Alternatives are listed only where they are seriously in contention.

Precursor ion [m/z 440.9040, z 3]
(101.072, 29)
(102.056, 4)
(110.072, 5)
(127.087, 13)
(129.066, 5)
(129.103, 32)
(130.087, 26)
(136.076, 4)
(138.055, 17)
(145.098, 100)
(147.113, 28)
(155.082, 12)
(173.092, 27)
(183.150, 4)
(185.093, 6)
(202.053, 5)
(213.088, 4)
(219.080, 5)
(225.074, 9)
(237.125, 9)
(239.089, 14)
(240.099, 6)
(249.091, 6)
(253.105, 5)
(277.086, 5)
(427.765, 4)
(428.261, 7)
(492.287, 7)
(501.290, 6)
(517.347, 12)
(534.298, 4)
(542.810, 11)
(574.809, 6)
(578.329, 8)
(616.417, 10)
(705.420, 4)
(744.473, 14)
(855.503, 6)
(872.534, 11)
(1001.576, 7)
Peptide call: TAM[Oxidation]EQQVRTLK (confidence 0.99)
Theoretical neutral mass: 1319.6867 Da; Precursor error: +2.6 ppm; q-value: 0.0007; Protein: Uncharacterized protein (NITMOv2_0954, A0A0K2G8V4); Position in protein: 47-57; Neutral mass: 1319.690 Da; Order not shown by the fragments: T1-A2, R8-L10
Peak assignments:
* 101.072 = immonium Q
* 102.056 = immonium E
* 129.103 = y1-H2O
* 130.087 = y1-NH3
* 145.098 = a2
* 147.113 = y1
* 155.082 = b2-H2O
* 173.092 = b2
* 219.080 = int. AM[Oxidation]
* 249.091 = int. M[Oxidation]E-CO
* 277.086 = int. M[Oxidation]E
* 427.765 = y7-H2O++
* 428.261 = y7-NH3++
* 492.287 = y8-H2O++
* 501.290 = y8++
* 517.347 = y4
* 542.810 = y9-CH4SO++
* 574.809 = y9++
* 616.417 = y5
* 744.473 = y6
* 855.503 = y7-NH3
* 872.534 = y7
* 1001.576 = y8

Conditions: organism=Nitrospira moscoviensis. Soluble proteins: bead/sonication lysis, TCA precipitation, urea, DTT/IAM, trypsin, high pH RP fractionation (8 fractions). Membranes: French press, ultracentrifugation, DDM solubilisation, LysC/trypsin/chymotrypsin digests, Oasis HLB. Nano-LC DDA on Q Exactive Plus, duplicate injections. Conditions of this sample: strain: M-1; genome: NZ_CP011801.1; material: cells; medium: NOB mineral salts medium with nitrite; setting: membrane bioreactor, steady state; extract: membrane protein fraction (DDM solubilised). Enzyme used for proteolysis: trypsin.